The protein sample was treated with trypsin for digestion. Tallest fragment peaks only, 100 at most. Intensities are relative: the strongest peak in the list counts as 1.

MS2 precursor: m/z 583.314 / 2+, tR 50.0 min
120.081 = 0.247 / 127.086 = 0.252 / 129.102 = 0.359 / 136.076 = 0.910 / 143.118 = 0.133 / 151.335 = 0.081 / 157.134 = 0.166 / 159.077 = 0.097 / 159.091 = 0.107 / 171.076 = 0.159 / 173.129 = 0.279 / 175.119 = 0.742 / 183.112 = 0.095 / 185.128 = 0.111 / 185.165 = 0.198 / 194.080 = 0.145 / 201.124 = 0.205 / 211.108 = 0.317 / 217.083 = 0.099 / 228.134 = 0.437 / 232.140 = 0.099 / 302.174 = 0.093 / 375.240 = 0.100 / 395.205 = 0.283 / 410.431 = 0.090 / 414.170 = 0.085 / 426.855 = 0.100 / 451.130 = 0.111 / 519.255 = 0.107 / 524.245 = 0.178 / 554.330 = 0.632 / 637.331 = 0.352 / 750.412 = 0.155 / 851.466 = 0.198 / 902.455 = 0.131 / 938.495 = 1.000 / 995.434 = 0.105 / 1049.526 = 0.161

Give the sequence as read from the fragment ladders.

With a charge of 2+, the precursor at m/z 583.314 amounts to 1164.613 Da as a neutral molecule.

Series: y; read from: C-terminus; start: water plus a proton (19.018):
y1 175.119: +156.101 = R
y2 232.140: +57.021 = G
y3 395.205: +163.065 = Y
y4 524.245: +129.040 = E
y5 637.331: +113.086 = L/I
y6 750.412: +113.081 = L/I
y7 851.466: +101.054 = T
y8 938.495: +87.029 = S
Step from the last y ion to MH+: 227.13 = a gap that could be A + R, or L/I + N, or Q + V

From these steps alone: <227.13>STLLEYGR. Any L could be I.

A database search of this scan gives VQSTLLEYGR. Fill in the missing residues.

Gap 227.13 -> VQ (227.127)
Whole peptide: calculated 1164.614 Da, measured 1164.613.

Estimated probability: 99%
Matched peaks: [(938.50, "y(8)"), (136.08, "immonium Y"), (175.12, "y(1)"), (228.13, "b(2)"), (637.33, "y(5)"), (211.11, "b(2)-NH3"), (395.21, "y(3)"), (851.47, "y(7)"), (524.25, "y(4)"), (1049.53, "y(9)-NH3"), (750.41, "y(6)"), (232.14, "y(2)"), (302.17, "internal STL")]